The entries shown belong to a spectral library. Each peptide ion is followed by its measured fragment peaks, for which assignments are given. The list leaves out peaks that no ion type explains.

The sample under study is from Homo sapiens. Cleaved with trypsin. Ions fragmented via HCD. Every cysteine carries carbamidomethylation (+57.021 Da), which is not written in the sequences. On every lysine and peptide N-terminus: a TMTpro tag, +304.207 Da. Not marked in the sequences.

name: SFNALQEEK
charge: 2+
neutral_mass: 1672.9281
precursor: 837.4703
mz_values: [305.21,392.25,451.32,511.32,539.32,562.35,580.36,625.36,653.36,691.40,696.40,709.40,724.39,819.46,965.54,1021.58,1094.58,1223.62]
intensity_values: [9075,4500,10000,1358,2192,1189,4484,1032,6540,1453,2028,4616,8505,1662,3322,1856,3685,2197]
ion: ["whole tag","b1","y1","a2","b2","y2-H2O","y2","a3","b3","y3-H2O","a4","y3","b4","y4-H2O","b6","y6","b7","b8"]
Est. probability: 99%

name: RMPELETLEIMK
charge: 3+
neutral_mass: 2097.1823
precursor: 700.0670
mz_values: [215.14,243.13,305.22,409.73,451.32,461.32,530.79,572.31,575.33,581.32,582.36,637.86,695.45,702.38,758.92,801.42,818.45,824.49,1060.58,1133.63,1161.62,1375.76,1403.75,1619.88]
intensity_values: [1931,1202,1623,1585,7760,1030,3871,1502,1413,4763,8708,3422,3686,10000,1965,2437,1325,2822,1963,1038,1663,2500,4083,1151]
ion: ["internal TL","internal EL","whole tag","b4^2","y1","b1","b6^2","b7-H2O^2","b2-NH3","b7^2","y2","b8^2","y3","b9^2","b10^2","b4-NH3","b4","y4","b6","a7","b7","a9","b9","y11-H2O"]
Est. probability: 99%